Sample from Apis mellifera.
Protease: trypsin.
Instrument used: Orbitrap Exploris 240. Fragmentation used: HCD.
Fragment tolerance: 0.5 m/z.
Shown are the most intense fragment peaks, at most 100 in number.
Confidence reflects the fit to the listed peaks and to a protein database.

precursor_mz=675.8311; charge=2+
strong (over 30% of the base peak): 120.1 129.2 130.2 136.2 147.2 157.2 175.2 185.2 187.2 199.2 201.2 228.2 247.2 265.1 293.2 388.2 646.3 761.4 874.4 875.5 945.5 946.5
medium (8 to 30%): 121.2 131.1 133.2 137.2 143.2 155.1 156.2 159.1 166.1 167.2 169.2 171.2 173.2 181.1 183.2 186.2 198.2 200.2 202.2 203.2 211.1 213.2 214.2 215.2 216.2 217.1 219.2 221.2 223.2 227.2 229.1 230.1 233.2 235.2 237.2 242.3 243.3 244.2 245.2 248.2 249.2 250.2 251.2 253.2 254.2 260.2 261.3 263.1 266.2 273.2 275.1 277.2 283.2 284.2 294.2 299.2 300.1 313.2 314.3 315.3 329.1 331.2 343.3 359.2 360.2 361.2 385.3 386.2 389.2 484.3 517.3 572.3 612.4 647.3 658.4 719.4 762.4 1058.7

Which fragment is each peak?
imm. Y (136.2), y1-H2O+ (157.2), y1+ (175.2), a2+ (265.1), y2-NH3+ (273.2), b2-H2O+ (275.1), b2+ (293.2), y3-NH3+ (386.2), b3-H2O+ (388.2), y4+ (517.3), y5+ (646.3), y5+ isotope (647.3), y6+ (761.4), y6+ isotope (762.4), y7+ (874.4), y8+ (945.5), y8+ isotope (946.5), y9+ (1058.7)

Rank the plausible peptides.
EYIALDENLDR (0.99)

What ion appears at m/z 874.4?
m/z: 874.4 | Ion: y7+ | Description: the last 7 residues (LDENLDR), charge 1+